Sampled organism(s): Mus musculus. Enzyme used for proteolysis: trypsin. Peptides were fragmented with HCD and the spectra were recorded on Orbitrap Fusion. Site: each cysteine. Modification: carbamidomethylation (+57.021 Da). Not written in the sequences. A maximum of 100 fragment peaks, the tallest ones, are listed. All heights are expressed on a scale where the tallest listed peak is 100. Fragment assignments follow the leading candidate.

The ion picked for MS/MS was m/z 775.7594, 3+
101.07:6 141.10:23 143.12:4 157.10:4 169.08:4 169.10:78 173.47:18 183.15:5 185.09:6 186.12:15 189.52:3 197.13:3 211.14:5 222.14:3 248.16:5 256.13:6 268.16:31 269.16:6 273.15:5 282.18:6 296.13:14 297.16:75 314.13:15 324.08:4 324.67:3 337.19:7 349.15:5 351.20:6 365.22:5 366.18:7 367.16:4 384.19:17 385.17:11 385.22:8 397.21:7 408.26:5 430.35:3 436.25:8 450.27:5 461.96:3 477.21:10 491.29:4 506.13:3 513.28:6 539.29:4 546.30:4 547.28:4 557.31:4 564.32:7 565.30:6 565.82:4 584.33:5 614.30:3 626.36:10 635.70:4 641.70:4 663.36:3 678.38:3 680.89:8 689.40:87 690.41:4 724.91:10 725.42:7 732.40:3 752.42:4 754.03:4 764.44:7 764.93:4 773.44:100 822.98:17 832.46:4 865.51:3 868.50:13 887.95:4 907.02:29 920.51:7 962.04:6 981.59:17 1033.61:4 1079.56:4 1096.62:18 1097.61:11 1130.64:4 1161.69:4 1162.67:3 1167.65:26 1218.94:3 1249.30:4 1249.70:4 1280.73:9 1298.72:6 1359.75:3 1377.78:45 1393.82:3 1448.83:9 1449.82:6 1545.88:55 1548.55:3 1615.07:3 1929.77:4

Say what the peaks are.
{"248.16": "y2+", "385.22": "y3+", "513.28": "y4+", "626.36": "y5+", "868.50": "y6+", "981.59": "y7+", "491.29": "y7++", "1096.62": "y8+", "1167.65": "y9+", "584.33": "y9++", "1280.73": "y10+", "1377.78": "y11+", "689.40": "y11++", "1448.83": "y12+", "724.91": "y12++", "1545.88": "y13+", "773.44": "y13++", "822.98": "y14++", "907.02": "y16++", "314.13": "b3+", "385.17": "b4+", "764.44": "y13-H2O++", "764.93": "y13-NH3++", "962.04": "y17-H2O++", "296.13": "b3-H2O+", "367.16": "b4-H2O+", "141.10": "int PA-CO", "157.10": "int SP-CO", "169.10": "int PA", "183.15": "int PL-CO", "185.09": "int SP", "197.13": "int VP", "211.14": "int PL", "256.13": "int SPA", "268.16": "int PAV", "282.18": "int APL", "297.16": "int PAQ", "365.22": "int PAVP", "384.19": "int SPAQ", "397.21": "int PLAD", "436.25": "int PAVPA", "450.27": "int PAPLA", "564.32": "int PAQPAV", "565.30": "int PAPLAD", "101.07": "imm Q"}

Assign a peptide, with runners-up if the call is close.
(+42.01)-SSPAQPAVPAPLADLK(+114.04)IQHTK [0.99]

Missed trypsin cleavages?
No missed sites.

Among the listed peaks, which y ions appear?
y2, y3, y4, y5, y6, y7, y8, y9, y10, y11, y12, y13, y14 and y16.

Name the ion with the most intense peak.
The ion y13++ accounts for m/z 773.44: the last 13 residues (PAPLADLKIQHTK), charge 2+.